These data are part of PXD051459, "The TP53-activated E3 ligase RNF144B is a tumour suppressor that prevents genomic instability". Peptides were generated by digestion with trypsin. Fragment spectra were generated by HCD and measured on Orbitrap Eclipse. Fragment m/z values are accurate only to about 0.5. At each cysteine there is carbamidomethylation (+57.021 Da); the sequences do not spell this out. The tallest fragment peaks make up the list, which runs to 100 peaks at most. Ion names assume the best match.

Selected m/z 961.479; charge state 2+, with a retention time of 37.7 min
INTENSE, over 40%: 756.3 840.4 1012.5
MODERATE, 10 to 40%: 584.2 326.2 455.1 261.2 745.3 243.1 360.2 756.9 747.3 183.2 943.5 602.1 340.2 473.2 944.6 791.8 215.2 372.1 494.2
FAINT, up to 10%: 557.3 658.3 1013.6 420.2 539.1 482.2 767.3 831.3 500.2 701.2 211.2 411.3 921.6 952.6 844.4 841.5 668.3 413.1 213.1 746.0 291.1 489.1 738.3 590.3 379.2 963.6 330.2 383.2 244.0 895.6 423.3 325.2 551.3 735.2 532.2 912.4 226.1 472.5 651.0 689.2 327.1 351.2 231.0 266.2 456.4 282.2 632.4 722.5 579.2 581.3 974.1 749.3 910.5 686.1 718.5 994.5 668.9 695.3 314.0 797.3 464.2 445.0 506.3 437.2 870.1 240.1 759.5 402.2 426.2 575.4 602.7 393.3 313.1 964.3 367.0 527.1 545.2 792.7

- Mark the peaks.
  291.1 y3 +GSK; 420.2 y4 +E; 557.3 y5 +H; 658.3 y6 +T; 745.3 y7 +S; 844.4 y8 +V; 1012.5 y10 +PA; 756.3 y15++; 840.4 y17++ +PA; 243.1 b2 +LE; 340.2 b3 +P; 411.3 b4 +A; 910.5 b9; 402.2 y4-H2O; 994.5 y10-H2O; 747.3 y15-H2O++; 393.3 b4-H2O; 718.5 b7-H2O; 215.2 a2; 1013.6 y10 M+1

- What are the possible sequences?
  LEPAPLDSSPAVSTHEGSK
Assignment confidence: 99%

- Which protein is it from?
  N-acylglucosamine 2-epimerase (Renbp, P82343), residues 401 to 419.